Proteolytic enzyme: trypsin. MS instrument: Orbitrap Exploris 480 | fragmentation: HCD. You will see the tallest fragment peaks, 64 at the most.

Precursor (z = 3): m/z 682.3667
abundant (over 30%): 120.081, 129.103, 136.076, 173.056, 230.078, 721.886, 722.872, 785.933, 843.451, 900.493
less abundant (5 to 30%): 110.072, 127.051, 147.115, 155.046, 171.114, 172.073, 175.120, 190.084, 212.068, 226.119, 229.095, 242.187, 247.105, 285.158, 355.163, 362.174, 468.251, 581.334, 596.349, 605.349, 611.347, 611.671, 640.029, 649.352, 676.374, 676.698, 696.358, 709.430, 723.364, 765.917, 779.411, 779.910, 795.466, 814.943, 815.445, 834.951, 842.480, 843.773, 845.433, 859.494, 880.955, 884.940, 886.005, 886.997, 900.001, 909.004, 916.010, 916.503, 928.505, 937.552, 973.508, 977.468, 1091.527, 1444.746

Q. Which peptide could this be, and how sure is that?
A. {"KLPQELIDTYERAAGIGNG": "99%"}

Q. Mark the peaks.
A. y2 190.084; y3 247.105; b2 242.187; b5 596.349; b6 709.430; b8 937.552; b13++ 779.411; b14++ 814.943; b15++ 843.451; b16++ 900.001; b17++ 928.505; y2-H2O 172.073; y2-NH3 173.056; y3-H2O 229.095; y3-NH3 230.078; y11-NH3 1091.527; b15-NH3++ 834.951; precursor-NH3+++ 676.698; int(IGN) 285.158; int(PQE) 355.163; int(LPQE) 468.251; int(PQELI) 581.334; int(PQELID) 696.358; imm(Y) 136.076; b13++ 13C 779.910; b14++ 13C 815.445